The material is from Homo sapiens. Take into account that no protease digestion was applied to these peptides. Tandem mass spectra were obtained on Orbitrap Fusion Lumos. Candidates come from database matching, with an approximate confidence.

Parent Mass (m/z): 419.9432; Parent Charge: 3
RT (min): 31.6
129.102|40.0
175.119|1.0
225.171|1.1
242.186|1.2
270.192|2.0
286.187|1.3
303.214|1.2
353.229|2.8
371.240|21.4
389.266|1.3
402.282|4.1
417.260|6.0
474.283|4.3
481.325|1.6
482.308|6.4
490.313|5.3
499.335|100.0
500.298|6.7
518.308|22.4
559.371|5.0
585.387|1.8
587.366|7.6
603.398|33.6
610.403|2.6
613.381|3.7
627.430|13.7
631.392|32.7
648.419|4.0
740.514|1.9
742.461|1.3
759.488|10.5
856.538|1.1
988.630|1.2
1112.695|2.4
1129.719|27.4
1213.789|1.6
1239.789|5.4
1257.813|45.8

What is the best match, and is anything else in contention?
#1 RIFTLKPVRK - 0.99

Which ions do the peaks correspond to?
ion	m/z
y1-H2O	129.102
int. LK	242.186
b2	270.192
y2-NH3	286.187
y2	303.214
int. PVR	353.229
b6-H2O²⁺	371.240
a3	389.266
y3	402.282
b3	417.260
y4-H2O	481.325
y4-NH3	482.308
a4	490.313
y4	499.335
b4-H2O	500.298
b4	518.308
a5	603.398
y5-NH3	610.403
b5-H2O	613.381
y5	627.430
b5	631.392
y6	740.514
b6-NH3	742.461
b6	759.488
b7	856.538
y8	988.630
parent	1257.813

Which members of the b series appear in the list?
b2, b3, b4, b5, b6 and b7.

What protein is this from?
Nucleoporin SEH1 (SEH1L, Q96EE3), residues 246 to 255.

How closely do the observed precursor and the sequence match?
Error -0.3 ppm vs. calculated m/z 419.9433.